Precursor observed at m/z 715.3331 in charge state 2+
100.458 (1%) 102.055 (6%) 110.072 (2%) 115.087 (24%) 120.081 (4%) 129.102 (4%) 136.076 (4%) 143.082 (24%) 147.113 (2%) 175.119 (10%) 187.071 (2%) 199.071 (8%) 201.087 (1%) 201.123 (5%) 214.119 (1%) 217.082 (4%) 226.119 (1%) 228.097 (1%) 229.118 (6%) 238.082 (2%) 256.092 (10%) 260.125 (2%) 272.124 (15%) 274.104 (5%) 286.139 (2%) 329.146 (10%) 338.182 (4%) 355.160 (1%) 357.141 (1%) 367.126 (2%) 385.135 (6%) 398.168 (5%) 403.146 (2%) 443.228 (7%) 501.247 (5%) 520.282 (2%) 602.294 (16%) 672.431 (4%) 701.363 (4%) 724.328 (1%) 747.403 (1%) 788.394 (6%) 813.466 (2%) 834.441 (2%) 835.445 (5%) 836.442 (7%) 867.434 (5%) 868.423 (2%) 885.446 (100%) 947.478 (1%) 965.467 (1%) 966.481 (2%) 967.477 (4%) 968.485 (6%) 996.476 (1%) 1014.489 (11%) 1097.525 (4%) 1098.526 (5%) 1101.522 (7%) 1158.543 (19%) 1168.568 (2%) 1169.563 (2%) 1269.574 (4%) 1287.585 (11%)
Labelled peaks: 175.119 is y1 +R | 338.182 is y2 +Y | 501.247 is y3 +Y | 602.294 is y4 +T | 701.363 is y5 +V | 788.394 is y6 +S | 885.446 is y7 +P | 443.228 is y7²⁺ | 1014.489 is y8 +E | 1101.522 is y9 +S | 1158.543 is y10 +G | 1287.585 is y11 +E | 143.082 is b1 +[+43.0058]-V | 272.124 is b2 +E | 329.146 is b3 +G | 867.434 is y7-H2O | 868.423 is y7-NH3 | 996.476 is y8-H2O | 1269.574 is y11-H2O | 398.168 is b4-H2O | 115.087 is a1 | 187.071 is int(EG) | 199.071 is int(SE-H2O) | 201.123 is int(VT) | 217.082 is int(SE) | 256.092 is int(EGS-H2O) | 274.104 is int(EGS) | 403.146 is int(EGSE) | 102.055 is E immonium | 136.076 is Y immonium
Top candidate: [+43.0058]-VEGSEPSVTYYR, probability 0.85
Modifications: carbamylation on the N-terminus; Chemical formula: C62H92N16O23; Calculated monoisotopic mass: 1428.6521 Da; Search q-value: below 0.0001; From protein: Cytochrome b5 type B (Cyb5b, Q9CQX2); Organism: Mus musculus; Measured neutral mass: 1428.652 Da; Stretches of unproven order: none

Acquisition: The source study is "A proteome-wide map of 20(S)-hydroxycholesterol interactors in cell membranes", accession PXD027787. Taxon: Mus musculus. Recorded for this sample: strain: NIH3T3; material: cell lysate; extract: biotinylated 20(S)-hydroxycholesterol probe pulldown. The proteins were cleaved with trypsin. The data were collected using HCD fragmentation.